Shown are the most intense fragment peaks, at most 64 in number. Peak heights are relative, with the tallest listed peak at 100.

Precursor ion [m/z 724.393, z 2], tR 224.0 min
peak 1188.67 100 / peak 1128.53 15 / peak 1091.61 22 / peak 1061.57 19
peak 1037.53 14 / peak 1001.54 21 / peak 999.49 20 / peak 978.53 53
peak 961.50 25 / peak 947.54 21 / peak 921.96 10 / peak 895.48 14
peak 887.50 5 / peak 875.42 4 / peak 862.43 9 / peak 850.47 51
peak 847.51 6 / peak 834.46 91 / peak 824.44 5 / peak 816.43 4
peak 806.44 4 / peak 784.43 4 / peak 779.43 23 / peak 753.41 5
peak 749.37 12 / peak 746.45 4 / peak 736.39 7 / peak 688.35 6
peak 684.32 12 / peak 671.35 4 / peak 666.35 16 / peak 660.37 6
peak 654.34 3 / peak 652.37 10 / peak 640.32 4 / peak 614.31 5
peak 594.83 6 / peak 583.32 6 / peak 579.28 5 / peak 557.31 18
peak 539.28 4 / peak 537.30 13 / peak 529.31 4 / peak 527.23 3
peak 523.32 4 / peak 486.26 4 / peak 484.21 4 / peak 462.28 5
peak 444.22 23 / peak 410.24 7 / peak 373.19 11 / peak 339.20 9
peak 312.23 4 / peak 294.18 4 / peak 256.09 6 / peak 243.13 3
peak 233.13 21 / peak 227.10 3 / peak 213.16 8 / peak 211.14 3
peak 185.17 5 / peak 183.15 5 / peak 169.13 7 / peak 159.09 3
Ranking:
1) GSELNLPFQAIMK (prob. 60%)
Observed mass: 1446.771 Da
Annotated peaks:
ion	m/z
b3-H2O	256.09
y4	462.28
b5-NH3	484.21
b6	614.31
y11(2+)	652.37
y7	834.46
y8	947.54
y9	1061.57

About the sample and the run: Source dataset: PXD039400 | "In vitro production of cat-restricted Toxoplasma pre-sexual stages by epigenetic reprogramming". Species listed for the study: Homo sapiens and Toxoplasma gondii RH. Recorded for this sample: strain: RH AP2XII-1 mAID / AP2XI-2 mAID; material: infected human foreskin fibroblast cells; genotype: AP2XII-1 and AP2XI-2 conditional double knockdown (auxin-inducible degron); treatment: indole-3-acetic acid (AP2 depletion); time: 48 h; medium: DMEM with 10% fetal bovine serum. Digest: trypsin. The mass spectrometer used for acquisition was Q Exactive HF.